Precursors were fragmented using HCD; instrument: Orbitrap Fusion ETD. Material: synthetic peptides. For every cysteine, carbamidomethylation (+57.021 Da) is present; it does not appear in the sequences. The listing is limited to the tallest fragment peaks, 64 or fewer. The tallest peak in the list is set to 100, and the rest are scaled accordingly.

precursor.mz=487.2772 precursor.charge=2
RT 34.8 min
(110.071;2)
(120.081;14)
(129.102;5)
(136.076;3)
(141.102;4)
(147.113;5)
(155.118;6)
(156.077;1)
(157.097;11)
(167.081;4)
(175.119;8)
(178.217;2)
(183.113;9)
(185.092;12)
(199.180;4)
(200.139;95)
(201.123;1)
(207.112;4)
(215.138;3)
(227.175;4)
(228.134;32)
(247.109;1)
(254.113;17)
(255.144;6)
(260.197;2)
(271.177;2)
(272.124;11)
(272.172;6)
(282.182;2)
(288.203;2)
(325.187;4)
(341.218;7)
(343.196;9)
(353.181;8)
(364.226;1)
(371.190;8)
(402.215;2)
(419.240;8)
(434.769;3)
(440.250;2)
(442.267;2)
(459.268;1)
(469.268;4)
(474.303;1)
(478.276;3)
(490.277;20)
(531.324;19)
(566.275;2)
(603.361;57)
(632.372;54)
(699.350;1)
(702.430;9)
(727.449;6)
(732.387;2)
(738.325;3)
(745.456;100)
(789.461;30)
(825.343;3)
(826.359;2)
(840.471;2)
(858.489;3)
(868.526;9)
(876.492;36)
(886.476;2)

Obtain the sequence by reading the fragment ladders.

Precursor m/z = 487.2772, charge = 2+, neutral mass = 972.540 Da.

From a start of water plus a proton (19.018), the y ions read from the C-terminal end:
y1 175.119: +156.101 = R
y2 272.172: +97.053 = P
y3 419.240: +147.068 = F
y4 490.277: +71.037 = A
y5 603.361: +113.084 = L/I
y6 702.430: +99.069 = V
y7 789.461: +87.031 = S
y8 876.492: +87.031 = S
Remaining mass between the last y ion and MH+: 97.06 = P

Series: b; read from: N-terminus; start: a proton (1.007):
b2 185.092: +184.085 = perhaps P + S (order unknown)
b3 272.124: +87.032 = S
b4 371.190: +99.066 = V

Record: peptide PSSVLAFPR, matched; mass 972.539 Da, calculated. The mass differences alone cannot distinguish L from I.

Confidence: firm, 99%
Assignments: 175.119 -> y1, 272.172 -> y2, 419.240 -> y3, 490.277 -> y4, 603.361 -> y5, 702.430 -> y6, 789.461 -> y7, 876.492 -> y8, 185.092 -> b2, 272.124 -> b3, 371.190 -> b4, 255.144 -> y2-NH3, 402.215 -> y3-NH3, 858.489 -> y8-H2O, 167.081 -> b2-H2O, 254.113 -> b3-H2O, 353.181 -> b4-H2O, 157.097 -> a2, 343.196 -> a4, 478.276 -> precursor-H2O 2+, 120.081 -> imm(F)